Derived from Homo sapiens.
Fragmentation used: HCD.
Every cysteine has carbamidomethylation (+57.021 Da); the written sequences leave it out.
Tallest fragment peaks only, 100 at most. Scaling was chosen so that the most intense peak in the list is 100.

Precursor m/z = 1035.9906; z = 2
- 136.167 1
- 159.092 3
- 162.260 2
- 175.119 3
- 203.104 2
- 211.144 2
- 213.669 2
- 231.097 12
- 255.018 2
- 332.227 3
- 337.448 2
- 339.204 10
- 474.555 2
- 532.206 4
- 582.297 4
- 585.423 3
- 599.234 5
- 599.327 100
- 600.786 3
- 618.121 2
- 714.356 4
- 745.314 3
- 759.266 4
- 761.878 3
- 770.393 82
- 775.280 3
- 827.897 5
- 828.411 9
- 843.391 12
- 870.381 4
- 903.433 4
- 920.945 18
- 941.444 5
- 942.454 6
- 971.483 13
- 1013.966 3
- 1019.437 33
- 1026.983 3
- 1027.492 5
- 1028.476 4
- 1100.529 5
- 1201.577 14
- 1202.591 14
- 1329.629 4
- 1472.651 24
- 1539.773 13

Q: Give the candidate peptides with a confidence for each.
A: TEWDPLQTEKEDPAGQAR
Confidence in the match: 0.99

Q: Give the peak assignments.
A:
159.092,immonium W
175.119,y1
203.104,a2
211.144,PL internal
231.097,b2
339.204,PLQ internal
532.206,b4
582.297,y6-NH3
599.327,y6
714.356,y7
761.878,y14-NH3++
770.393,y14++
827.897,y15++
843.391,y8
920.945,y16++
971.483,y9
1026.983,prec-H2O++
1027.492,prec-NH3++
1100.529,y10
1201.577,y11
1329.629,y12
1472.651,b12
1539.773,y14

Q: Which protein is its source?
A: Intraflagellar transport protein 43 homolog (IFT43, Q96FT9), residues 189 to 206.